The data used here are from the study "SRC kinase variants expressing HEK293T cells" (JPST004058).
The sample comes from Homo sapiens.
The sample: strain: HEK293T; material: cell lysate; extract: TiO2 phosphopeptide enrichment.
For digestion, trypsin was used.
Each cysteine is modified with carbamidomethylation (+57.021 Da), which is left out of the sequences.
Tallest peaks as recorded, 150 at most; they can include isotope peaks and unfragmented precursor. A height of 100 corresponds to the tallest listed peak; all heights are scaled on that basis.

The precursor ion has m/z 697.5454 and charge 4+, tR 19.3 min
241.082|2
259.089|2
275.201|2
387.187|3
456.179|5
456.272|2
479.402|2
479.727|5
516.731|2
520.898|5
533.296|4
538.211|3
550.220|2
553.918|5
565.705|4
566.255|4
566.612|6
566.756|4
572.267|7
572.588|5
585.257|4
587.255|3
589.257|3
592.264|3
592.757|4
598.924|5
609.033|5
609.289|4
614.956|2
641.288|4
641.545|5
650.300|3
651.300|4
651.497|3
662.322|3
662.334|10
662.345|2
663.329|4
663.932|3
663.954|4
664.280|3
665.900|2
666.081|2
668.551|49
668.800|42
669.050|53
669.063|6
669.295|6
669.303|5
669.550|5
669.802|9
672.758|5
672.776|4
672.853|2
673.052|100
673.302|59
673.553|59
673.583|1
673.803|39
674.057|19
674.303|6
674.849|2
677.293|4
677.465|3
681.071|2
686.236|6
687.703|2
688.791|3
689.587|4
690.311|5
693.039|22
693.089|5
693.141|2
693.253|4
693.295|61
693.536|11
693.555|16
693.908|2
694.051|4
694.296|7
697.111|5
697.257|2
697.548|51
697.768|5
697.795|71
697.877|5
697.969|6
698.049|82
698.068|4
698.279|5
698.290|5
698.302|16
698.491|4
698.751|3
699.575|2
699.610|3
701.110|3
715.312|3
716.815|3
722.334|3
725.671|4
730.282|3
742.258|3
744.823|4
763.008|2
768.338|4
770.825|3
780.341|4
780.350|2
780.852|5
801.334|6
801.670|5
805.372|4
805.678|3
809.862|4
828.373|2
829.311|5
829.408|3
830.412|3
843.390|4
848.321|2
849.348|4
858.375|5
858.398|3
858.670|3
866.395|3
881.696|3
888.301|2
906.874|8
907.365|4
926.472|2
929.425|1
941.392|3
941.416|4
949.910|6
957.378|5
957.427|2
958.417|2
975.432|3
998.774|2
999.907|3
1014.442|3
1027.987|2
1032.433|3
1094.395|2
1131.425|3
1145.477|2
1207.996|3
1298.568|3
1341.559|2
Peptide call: EEKESEDKPEIEDVGS[Phospho]DEEEEKK
Estimated confidence: 99%
Mods: phosphorylation on S16 | Molecular formula: C110H176N27O55P | Error: -0.6 ppm | Share of listed intensity explained: 53% | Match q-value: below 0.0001 | Protein: Heat shock protein HSP 90-alpha (HSP90AA1, P07900) | Position in protein: 248-270 | Protein's organism: Homo sapiens | Measured neutral mass: 2786.152 Da | Residues whose order the peaks leave open: E4-K8, P9-E12, D13-V14, D17-E18, E20-K23
Ion assignments: 533.296: y4, 662.334: y5 +E, 565.705: y9²⁺, 672.758: y11²⁺ +DV, 906.874: y15²⁺, 259.089: b2 +EE, 387.187: b3 +K, 975.432: b8, 722.334: b12²⁺, 572.267: b15³⁺ +DVG, 941.392: b16²⁺ +S[Phospho], 1032.433: y9-H3PO4, 516.731: y9-H3PO4²⁺, 566.255: y10-H3PO4²⁺, 849.348: y14-H2O²⁺, 241.082: b2-H2O, 585.257: b5-H2O, 829.311: b7-H2O, 957.427: b8-H2O, 958.417: b8-NH3, 592.264: b10-H2O²⁺, 592.757: b10-NH3²⁺, 770.825: b13-H2O²⁺, 949.910: b17-H3PO4²⁺, 1014.442: b18-H3PO4²⁺, 1207.996: b21-H3PO4²⁺, 673.052: parent-H3PO4⁴⁺, 693.039: parent-H2O⁴⁺, 693.295: parent-NH3⁴⁺, 697.548: parent⁴⁺, 566.756: y10-H3PO4²⁺ M+1, 673.302: parent-H3PO4⁴⁺ M+1, 673.553: parent-H3PO4⁴⁺ M+2, 673.803: parent-H3PO4⁴⁺ M+3, 697.795: parent⁴⁺ M+1, 698.049: parent⁴⁺ M+2